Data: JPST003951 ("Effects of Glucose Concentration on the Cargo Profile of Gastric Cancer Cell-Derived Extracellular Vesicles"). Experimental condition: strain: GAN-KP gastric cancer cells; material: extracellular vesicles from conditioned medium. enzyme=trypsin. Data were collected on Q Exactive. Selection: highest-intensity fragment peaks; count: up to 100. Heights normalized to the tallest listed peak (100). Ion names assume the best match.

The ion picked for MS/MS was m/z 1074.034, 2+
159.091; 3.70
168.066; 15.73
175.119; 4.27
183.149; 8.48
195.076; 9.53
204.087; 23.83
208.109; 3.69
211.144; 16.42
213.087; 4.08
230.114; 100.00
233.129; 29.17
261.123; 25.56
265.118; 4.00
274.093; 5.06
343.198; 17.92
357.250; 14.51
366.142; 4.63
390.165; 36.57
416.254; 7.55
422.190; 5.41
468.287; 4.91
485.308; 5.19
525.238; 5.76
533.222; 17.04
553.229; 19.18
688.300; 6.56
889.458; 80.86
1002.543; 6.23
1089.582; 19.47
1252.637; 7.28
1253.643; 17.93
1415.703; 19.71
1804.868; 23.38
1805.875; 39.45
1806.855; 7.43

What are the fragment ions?
y(3) = 357.25; y(4) = 485.31; y(7) = 889.46; y(8) = 1002.54; y(9) = 1089.58; y(10) = 1252.64; y(11) = 1415.70; y(14) = 1804.87; b(2) = 230.11; b(3) = 343.20; y(4)-NH3 = 468.29; b(2)-NH3 = 213.09; LP-CO internal = 183.15; LP internal = 211.14; PY-CO internal = 233.13; PY internal = 261.12; PYE internal = 390.17; PFC[+57.0215]Q internal = 533.22; PYEY internal = 553.23; y(14) isotope = 1805.88

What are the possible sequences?
1. TQLPYEYYSLPFC[+57.0215]QPIK (0.99)